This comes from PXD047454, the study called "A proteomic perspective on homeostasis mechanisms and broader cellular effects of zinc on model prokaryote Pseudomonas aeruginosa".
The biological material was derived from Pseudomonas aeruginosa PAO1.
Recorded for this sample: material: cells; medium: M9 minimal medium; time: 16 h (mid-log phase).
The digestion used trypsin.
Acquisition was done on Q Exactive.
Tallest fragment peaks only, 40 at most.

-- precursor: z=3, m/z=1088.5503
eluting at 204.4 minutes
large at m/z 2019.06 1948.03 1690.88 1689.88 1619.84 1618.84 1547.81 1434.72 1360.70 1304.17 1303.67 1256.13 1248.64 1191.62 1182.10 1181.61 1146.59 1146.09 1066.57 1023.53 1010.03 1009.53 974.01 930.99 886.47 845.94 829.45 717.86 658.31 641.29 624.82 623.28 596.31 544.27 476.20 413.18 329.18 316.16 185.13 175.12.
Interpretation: LAGSSGANPFAC[Carbamidomethyl]IASGIAALWGPAHGGANEAVLR
Confidence: 99%
Mods: carbamidomethylation on C12; Molecular formula: C143H223N43O43S; Monoisotopic mass: 3262.6306 Da; Precursor error: -0.5 ppm; Share of listed intensity explained: 90%; Cleavages seen: 18 of 33; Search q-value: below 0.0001; Protein match: Citrate synthase (gltA, P14165); Protein positions: 241-274; Species: Pseudomonas aeruginosa; Neutral mass: 3262.629 Da; Order not shown by the fragments: L1-A2, G3-S4, S5-A7, P9-F10, C12-I13, S15-I17, P23-A24, G27-L33
Ion assignments: 175.12 = y1; 829.45 = y8; 886.47 = y9; 1023.53 = y10; 1191.62 = y12; 596.31 = y12 2+; 1248.64 = y13; 624.82 = y13 2+; 1434.72 = y14; 717.86 = y14 2+; 1547.81 = y15; 1618.84 = y16; 1689.88 = y17; 974.01 = y20 2+; 1009.53 = y21 2+; 1146.09 = y23 2+; 1181.61 = y24 2+; 1303.67 = y26 2+; 1360.70 = y27 2+; 185.13 = b2; 329.18 = b4; 544.27 = b7; 658.31 = b8; 641.29 = b8-NH3; 316.16 = PFA internal; 476.20 = PFAC[Carbamidomethyl] internal; 1010.03 = y21 2+ M+1; 1146.59 = y23 2+ M+1; 1182.10 = y24 2+ M+1; 1304.17 = y26 2+ M+1; 1619.84 = y16 M+1; 1690.88 = y17 M+1